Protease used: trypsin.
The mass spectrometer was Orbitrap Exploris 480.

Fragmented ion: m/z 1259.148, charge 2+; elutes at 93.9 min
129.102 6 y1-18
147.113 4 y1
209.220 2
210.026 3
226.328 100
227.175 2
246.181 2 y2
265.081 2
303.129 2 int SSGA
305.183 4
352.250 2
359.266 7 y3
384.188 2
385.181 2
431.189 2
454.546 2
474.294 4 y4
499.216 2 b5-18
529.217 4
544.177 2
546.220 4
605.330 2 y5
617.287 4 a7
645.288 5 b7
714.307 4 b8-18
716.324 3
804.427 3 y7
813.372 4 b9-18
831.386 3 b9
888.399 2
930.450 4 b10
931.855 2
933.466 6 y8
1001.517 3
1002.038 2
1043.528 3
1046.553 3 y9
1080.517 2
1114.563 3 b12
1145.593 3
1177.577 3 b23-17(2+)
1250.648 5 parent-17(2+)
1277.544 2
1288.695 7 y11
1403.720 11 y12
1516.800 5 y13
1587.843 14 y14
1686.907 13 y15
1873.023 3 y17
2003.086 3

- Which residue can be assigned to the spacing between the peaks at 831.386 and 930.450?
  Measured gap 99.064 versus residue mass 99.068: a match to valine (V).

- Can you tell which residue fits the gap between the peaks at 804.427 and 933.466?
  With a residue mass of 129.043, glutamate (E) matches the gap of 129.039.

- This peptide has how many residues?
  It has 24 residues.

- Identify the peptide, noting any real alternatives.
  1) LDNSSGASVVAIDNKIEQAMDLVK (99%)

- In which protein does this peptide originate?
  Isoform 2 of TSC22 domain family protein 1 (Tsc22d1, P62501-2), residues 39 to 62.

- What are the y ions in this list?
  y1, y2, y3, y4, y5, y7, y8, y9, y11, y12, y13, y14, y15 and y17.